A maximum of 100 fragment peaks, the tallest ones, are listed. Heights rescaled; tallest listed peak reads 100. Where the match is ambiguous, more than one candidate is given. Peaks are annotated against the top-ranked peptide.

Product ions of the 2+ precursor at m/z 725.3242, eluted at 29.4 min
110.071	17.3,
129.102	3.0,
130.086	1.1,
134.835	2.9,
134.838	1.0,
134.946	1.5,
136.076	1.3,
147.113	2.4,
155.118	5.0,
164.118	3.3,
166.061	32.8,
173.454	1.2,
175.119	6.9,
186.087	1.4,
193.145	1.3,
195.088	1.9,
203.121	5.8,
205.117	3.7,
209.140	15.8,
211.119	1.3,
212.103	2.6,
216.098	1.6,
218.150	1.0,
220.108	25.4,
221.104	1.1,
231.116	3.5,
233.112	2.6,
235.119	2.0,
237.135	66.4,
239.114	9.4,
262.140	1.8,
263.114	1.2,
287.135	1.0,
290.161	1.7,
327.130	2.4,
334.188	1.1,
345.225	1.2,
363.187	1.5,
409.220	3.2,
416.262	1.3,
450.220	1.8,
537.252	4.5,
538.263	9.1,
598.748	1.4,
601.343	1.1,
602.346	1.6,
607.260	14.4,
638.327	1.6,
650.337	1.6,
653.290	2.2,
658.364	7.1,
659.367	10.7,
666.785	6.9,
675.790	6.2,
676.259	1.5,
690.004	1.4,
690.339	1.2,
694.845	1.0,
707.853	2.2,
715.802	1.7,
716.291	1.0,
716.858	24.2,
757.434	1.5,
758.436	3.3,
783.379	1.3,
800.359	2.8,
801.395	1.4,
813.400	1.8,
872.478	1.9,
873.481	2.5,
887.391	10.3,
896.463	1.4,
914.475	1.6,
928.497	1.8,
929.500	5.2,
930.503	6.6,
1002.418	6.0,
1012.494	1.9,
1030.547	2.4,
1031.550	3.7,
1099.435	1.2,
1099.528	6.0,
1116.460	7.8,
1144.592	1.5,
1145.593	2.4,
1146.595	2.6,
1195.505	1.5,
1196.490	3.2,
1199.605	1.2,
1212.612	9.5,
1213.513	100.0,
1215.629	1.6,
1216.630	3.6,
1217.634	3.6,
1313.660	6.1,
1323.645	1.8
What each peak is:
* 1213.513 = y10
* 237.135 = b2
* 110.071 = immonium H
* 209.140 = a2
* 607.260 = y10++
* 887.391 = y7
* 538.263 = y4
* 1116.460 = y9
* 175.119 = y1
* 666.785 = y11-H2O++
* 675.790 = y11++
* 1002.418 = y8
* 1196.490 = y10-NH3
* 409.220 = y3
* 800.359 = y6
* 212.103 = int. PN
* 327.130 = int. PND
* 653.290 = y5
* 235.119 = int. HP
* 1195.505 = y10-H2O
* 676.259 = int. PNDSFD
* 598.748 = y10-NH3++
* 136.076 = immonium Y
* 1099.435 = y9-NH3
* 334.188 = b3
Shortlist: {"VHPNDSFDEAYR": "99%"}
Mods: none
Chemical formula: C63H88N18O22
Calculated mass: 1448.6321 Da
Mass error: +1.2 ppm
Bond coverage: 10 of 11
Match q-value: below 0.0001
Neutral mass: 1448.634 Da
Residues whose order the peaks leave open: A10-Y11
Probable second peptide in the scan: HTLSAQYISSTDK [z=2] - y1 147.113, b2 239.114, y2 262.140, y3 363.187, y4 450.220, y5 537.252, b6 638.327, y6 650.337, b7 801.395, y7 813.400, b8 914.475, y9 1012.494, y10 1099.528, y11 1212.612, y12 1313.660

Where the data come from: The study covers Sulfurospirillum multivorans and Sulfurospirillum cavolei NBRC 109482. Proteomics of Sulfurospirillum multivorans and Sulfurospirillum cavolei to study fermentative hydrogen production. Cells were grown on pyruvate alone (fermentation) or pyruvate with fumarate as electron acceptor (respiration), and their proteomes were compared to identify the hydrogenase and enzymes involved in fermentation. The sample: material: cells; extract: crude extract, short SDS gel cleanup. Digestion: trypsin. The measurements used Orbitrap Fusion as the mass spectrometer and HCD for fragmentation.